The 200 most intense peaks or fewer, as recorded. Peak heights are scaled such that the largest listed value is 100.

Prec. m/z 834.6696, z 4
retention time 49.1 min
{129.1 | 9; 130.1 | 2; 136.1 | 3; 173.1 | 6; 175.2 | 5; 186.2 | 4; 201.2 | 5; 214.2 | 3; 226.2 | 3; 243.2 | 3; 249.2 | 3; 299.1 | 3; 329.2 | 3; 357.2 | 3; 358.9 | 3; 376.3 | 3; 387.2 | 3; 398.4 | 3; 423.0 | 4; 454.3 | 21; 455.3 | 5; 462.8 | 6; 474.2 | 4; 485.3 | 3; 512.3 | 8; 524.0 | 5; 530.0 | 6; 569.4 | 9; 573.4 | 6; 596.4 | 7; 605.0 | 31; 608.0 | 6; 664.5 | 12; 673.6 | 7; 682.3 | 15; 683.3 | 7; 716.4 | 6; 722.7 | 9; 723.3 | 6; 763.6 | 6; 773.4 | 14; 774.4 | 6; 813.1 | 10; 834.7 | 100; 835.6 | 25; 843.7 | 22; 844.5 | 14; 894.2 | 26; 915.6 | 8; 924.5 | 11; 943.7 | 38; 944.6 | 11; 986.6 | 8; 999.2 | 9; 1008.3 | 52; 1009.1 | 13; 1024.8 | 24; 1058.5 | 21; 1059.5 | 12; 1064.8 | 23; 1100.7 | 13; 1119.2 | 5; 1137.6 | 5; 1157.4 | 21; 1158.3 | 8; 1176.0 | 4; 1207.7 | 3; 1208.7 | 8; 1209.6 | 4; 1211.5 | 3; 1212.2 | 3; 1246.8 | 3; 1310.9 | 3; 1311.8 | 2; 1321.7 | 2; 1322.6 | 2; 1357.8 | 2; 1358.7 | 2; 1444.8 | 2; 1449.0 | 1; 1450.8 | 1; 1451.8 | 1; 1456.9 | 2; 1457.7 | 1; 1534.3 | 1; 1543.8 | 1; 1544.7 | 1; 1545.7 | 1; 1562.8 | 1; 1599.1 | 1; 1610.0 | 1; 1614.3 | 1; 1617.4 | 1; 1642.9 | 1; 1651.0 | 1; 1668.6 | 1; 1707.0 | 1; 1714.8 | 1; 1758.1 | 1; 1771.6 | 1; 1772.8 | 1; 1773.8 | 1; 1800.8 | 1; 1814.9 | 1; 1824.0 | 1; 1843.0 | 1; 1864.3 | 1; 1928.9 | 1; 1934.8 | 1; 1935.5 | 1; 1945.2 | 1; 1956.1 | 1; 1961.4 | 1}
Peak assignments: 1008.3 is y18²⁺ | 943.7 is y17²⁺ | 605.0 is b11²⁺ | 894.2 is y16²⁺ | 1064.8 is y19²⁺ | 843.7 is y15²⁺ | 1157.4 is y21²⁺ | 773.4 is y6 | 924.5 is b8 | 569.4 is b10²⁺ | 999.2 is y18-H2O²⁺ | 915.6 is y8 | 986.6 is y9 | 1208.7 is b11 | 512.3 is b9²⁺ | 462.8 is b8²⁺ | 774.4 is y6 iso1 | 716.4 is y5 | 173.1 is a2 | 1119.2 is b20²⁺ | 1137.6 is b10 | 175.2 is y1 | 201.2 is b2 | 1176.0 is b21²⁺ | 1209.6 is b11 iso1 | 423.0 is y7²⁺ | 136.1 is immonium Y | 358.9 is y5²⁺ | 1310.9 is b25²⁺ | 1211.5 is b22²⁺ | 1246.8 is b23²⁺ | 387.2 is y6²⁺ | 329.2 is b3 | 1321.7 is b12 | 1322.6 is b12 iso1 | 1450.8 is b13 | 1451.8 is b13 iso1
Plausible peptides:
  TVQHQDSQVNALEVTPDRSMIAAAGYQHIR, very high, 99%
Calculated monoisotopic mass: 3334.6477 Da
Cleavages seen: 17 of 29
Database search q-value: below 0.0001
From protein: Target of rapamycin complex subunit LST8 (MLST8, Q9BVC4)
Protein positions: 37-66
Organism: Homo sapiens
Precursor neutral mass: 3334.649 Da

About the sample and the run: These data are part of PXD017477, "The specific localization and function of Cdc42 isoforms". Sample species: Homo sapiens. Experimental condition: strain: HEK; material: cell lysate; extract: GFP-Trap immunoprecipitation, on-bead trypsin/LysC digest; time: 2 days after transfection. Protease used: trypsin. Instrument and fragmentation method: Orbitrap Fusion, HCD. Fragments were measured at unit resolution, so match them within 0.5 m/z.